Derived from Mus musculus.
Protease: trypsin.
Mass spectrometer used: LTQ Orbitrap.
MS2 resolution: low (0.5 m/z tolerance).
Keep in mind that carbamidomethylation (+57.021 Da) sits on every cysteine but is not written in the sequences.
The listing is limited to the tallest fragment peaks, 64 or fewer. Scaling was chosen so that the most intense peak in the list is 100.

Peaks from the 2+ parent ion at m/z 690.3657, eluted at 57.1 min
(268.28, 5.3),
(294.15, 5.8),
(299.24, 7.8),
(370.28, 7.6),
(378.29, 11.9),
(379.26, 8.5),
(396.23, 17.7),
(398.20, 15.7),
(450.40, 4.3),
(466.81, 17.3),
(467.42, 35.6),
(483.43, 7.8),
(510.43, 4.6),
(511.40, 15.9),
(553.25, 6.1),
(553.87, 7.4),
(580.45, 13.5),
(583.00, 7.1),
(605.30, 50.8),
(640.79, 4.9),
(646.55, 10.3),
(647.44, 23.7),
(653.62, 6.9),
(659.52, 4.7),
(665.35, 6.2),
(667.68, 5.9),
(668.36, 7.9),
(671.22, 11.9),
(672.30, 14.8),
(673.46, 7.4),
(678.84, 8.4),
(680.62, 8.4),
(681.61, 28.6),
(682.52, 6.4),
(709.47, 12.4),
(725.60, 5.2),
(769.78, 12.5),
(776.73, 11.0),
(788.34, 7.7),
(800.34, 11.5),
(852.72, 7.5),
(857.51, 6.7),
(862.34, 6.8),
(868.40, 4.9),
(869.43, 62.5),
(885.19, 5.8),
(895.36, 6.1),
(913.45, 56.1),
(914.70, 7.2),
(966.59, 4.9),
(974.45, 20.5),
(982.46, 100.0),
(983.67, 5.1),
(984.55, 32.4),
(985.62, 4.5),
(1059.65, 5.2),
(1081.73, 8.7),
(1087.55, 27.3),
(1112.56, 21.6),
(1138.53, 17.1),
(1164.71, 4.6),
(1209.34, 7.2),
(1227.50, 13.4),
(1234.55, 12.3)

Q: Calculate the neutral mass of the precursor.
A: 1378.717 Da, which is the difference m/z − 1.00728 multiplied by 2.

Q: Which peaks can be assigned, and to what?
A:
mz,ion
268.28,y2 +DK(+6)
396.23,y3 +Q
467.42,y4 +A
580.45,y5 +L
709.47,y6 +E
869.43,y7 +C
982.46,y8 +L
1081.73,y9 +V
1138.53,y10 +G
605.30,y11^2 +A
640.79,y12^2 +A
299.24,b4
398.20,b5 +V
511.40,b6 +L
671.22,b7 +C
800.34,b8 +E
913.45,b9 +L
984.55,b10 +A
1112.56,b11 +Q
1227.50,b12 +D
895.36,b9-H2O
966.59,b10-H2O
370.28,a5
681.61,parent-H2O^2
985.62,b10+i

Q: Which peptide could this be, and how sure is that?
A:
1. VAAGVLCELAQDK(+6), probability 99%